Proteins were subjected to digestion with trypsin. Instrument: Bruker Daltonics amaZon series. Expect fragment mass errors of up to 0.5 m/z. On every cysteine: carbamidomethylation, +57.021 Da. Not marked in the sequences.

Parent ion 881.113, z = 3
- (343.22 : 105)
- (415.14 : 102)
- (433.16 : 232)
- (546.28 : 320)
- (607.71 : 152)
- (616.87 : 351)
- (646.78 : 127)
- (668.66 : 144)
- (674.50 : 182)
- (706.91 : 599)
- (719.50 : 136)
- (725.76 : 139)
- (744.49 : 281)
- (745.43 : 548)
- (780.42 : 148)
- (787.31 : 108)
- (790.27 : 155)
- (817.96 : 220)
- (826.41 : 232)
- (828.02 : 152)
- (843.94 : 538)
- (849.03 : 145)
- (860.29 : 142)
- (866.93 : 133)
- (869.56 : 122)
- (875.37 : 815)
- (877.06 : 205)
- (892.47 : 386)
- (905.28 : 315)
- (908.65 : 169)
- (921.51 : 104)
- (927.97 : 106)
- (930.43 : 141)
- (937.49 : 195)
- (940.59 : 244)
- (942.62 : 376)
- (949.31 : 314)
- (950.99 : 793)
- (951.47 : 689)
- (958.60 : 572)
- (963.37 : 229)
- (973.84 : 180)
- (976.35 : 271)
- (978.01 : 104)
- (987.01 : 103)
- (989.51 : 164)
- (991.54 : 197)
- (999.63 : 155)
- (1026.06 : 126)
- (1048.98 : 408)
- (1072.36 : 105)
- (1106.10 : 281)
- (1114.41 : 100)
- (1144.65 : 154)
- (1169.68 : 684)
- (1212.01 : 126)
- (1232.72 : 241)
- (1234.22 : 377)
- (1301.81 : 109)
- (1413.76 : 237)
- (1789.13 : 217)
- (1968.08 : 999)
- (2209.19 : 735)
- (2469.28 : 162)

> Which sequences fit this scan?
1. ILINRPEAMNALNEAVFAQLEER | secure, 99%

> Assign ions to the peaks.
* 433.16 = y3 +EER
* 546.28 = y4 +L
* 674.50 = y5 +Q
* 745.43 = y6 +A
* 892.47 = y7 +F
* 991.54 = y8 +V
* 668.66 = b12 2+
* 725.76 = b13 2+ +N
* 790.27 = b14 2+ +E
* 826.41 = b15 2+ +A
* 949.31 = b17 2+ +VF
* 1968.08 = b18 +A
* 1048.98 = b19 2+ +Q
* 2209.19 = b20 +L
* 1169.68 = b21 2+ +E
* 1234.22 = b22 2+ +E
* 415.14 = y3-H2O
* 866.93 = b16-NH3 2+ or b16-H2O 2+

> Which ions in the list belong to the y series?
y3, y4, y5, y6, y7 and y8.